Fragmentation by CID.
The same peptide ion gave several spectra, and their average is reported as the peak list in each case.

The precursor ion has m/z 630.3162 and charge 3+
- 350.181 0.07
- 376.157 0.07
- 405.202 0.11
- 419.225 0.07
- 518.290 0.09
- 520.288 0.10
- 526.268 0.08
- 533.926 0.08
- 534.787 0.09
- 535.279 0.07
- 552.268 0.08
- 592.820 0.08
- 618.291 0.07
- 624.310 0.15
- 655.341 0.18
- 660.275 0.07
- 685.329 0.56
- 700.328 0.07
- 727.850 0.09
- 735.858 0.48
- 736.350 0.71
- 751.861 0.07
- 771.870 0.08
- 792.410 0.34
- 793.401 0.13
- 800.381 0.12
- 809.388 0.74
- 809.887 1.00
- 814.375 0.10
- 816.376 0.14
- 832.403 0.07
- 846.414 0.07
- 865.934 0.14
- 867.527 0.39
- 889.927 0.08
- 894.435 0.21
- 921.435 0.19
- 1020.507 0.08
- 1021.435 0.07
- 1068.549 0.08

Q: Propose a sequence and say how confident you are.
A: TGIFTWDYLHHLGSNK
Match confidence: 99%

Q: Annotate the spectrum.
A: y4+ at 405.202; y5+ at 518.290; y6+ at 655.341; y7+ at 792.410; y9+ at 1068.549; y9++ at 534.787; y11++ at 685.329; y12++ at 735.858; y13++ at 809.388; y14++ at 865.934; y15++ at 894.435; b4+ at 419.225; b5+ at 520.288; y9-NH3++ at 526.268; y13-H2O++ at 800.381; precursor-H2O+++ at 624.310; y9++ M+1 at 535.279; y12++ M+1 at 736.350; y7+ M+1 at 793.401; y13++ M+1 at 809.887

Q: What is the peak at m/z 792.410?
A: Peak at m/z 792.410, assigned y7+: the last 7 residues (HHLGSNK), charge 1+.

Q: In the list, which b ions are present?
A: b4 and b5.

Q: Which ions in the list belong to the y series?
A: y4, y5, y6, y7, y9, y11, y12, y13, y14 and y15.